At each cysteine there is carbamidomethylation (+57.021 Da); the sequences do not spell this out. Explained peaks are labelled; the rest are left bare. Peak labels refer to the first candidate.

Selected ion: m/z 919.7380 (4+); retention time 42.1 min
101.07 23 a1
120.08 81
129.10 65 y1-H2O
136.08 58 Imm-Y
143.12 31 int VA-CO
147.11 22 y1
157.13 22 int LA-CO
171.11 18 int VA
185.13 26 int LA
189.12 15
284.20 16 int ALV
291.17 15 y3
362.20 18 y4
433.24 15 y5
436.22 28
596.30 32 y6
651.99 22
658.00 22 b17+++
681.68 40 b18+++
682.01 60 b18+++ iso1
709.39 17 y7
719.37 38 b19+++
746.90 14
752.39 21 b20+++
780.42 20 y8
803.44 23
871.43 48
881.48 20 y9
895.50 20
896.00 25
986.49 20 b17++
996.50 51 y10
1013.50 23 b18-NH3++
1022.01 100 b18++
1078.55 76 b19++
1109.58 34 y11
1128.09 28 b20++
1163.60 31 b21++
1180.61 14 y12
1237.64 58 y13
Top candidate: QYRN(+0.98)GESVKLHLETDSLALVALGALDTALYAAGSK 90%; alternatively Q(+0.98)YRNGESVKLHLETDSLALVALGALDTALYAAGSK 10%
The doubt is over which residue is modified.
Mods: deamidation on N4; Molecular formula: C162H263N43O54; Bond coverage: 17 of 34; Observed mass: 3674.923 Da

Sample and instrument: Sample organism: Homo sapiens. Experimental condition: material: blood plasma; clinical group: obesity; extract: undepleted plasma digest. Proteins were proteolysed with trypsin. Peptides were fragmented with HCD.